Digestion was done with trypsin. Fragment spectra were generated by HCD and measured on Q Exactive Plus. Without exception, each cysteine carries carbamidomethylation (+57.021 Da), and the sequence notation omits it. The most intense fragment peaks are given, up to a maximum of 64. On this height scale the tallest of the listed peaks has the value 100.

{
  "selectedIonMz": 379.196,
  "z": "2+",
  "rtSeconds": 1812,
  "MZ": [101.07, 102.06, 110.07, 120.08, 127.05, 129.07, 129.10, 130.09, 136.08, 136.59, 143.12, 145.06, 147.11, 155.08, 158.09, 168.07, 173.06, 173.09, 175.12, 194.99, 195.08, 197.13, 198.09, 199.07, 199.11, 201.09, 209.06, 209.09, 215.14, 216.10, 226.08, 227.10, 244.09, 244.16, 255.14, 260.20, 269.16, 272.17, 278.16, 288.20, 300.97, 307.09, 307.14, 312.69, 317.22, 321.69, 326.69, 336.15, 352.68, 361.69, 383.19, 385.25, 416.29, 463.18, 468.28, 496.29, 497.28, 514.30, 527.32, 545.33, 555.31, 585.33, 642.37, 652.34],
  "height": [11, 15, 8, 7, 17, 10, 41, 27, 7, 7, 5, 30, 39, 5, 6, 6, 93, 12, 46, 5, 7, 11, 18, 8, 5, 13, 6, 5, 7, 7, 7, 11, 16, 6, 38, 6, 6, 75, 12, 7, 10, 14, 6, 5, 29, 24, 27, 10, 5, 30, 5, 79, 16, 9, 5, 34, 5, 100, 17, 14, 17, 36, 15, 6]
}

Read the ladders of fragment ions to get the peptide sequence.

Neutral precursor mass: 756.377 Da, from m/z 379.196 at charge 2+.

The y series is read from the C-terminus and starts from water plus a proton (19.018):
y1 175.12: +156.10 = R
y2 272.17: +97.05 = P
y3 385.25: +113.08 = L/I
y4 514.30: +129.05 = E
y5 585.33: +71.03 = A
MH+ minus the last y ion: 172.05 = a gap (could be D + G, in either order)

Beginning at a proton (1.007), read the b ions from the N-terminus:
b2 173.06: +172.05 = a gap (could be D + G, in either order)
b3 244.09: +71.03 = A

So far the sequence reads <gap 172.05>AELPR, with masses in place of the unread parts. L stands for leucine or isoleucine, which have the same mass.

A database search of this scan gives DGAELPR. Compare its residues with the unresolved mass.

The gap of 172.05 is DG, calculated 172.048.
Total: 756.377 Da calculated, 756.377 Da from the precursor.

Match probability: 99%
Ion assignments:
internal GA-CO: 101.07
E immonium: 102.06
internal GA: 129.07
a2: 145.06
y1-NH3: 158.09
b2: 173.06
internal AE-CO: 173.09
y1: 175.12
internal AE: 201.09
a3: 216.10
b3-H2O: 226.08
b3: 244.09
y2-NH3: 255.14
y2: 272.17
y3: 385.25
y4-H2O: 496.29
y4: 514.30
y5: 585.33